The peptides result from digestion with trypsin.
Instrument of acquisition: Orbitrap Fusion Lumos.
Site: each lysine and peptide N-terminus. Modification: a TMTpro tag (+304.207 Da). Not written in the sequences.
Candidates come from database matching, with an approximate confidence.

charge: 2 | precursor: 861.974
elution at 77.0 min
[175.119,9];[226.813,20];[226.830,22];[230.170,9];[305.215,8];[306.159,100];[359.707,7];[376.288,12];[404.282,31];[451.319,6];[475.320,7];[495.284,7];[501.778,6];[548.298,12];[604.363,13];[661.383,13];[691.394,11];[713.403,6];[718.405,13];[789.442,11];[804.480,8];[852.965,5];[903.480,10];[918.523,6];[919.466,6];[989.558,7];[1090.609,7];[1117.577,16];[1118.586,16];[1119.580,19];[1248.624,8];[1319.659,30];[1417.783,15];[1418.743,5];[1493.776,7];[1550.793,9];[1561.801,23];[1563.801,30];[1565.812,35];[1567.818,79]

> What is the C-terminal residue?
It is arginine (R).

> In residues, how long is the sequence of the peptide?
It has 13 residues.

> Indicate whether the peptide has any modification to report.
No modification to report.

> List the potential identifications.
VAESLNATLVDMR (99%)

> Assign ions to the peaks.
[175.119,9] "y1";[226.813,20] "?";[226.830,22] "?";[230.170,9] "?";[305.215,8] "whole tag";[306.159,100] "y2";[359.707,7] "?";[376.288,12] "a1";[404.282,31] "b1";[451.319,6] "?";[475.320,7] "b2";[495.284,7] "?";[501.778,6] "?";[548.298,12] "?";[604.363,13] "b3";[661.383,13] "?";[691.394,11] "b4";[713.403,6] "?";[718.405,13] "?";[789.442,11] "?";[804.480,8] "b5";[852.965,5] "parent-18^2";[903.480,10] "?";[918.523,6] "b6";[919.466,6] "y8";[989.558,7] "b7";[1090.609,7] "b8";[1117.577,16] "?";[1118.586,16] "?";[1119.580,19] "y10";[1248.624,8] "y11";[1319.659,30] "y12";[1417.783,15] "b11";[1418.743,5] "?";[1493.776,7] "?";[1550.793,9] "?";[1561.801,23] "?";[1563.801,30] "?";[1565.812,35] "?";[1567.818,79] "?"

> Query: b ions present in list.
b1, b2, b3, b4, b5, b6, b7, b8 and b11.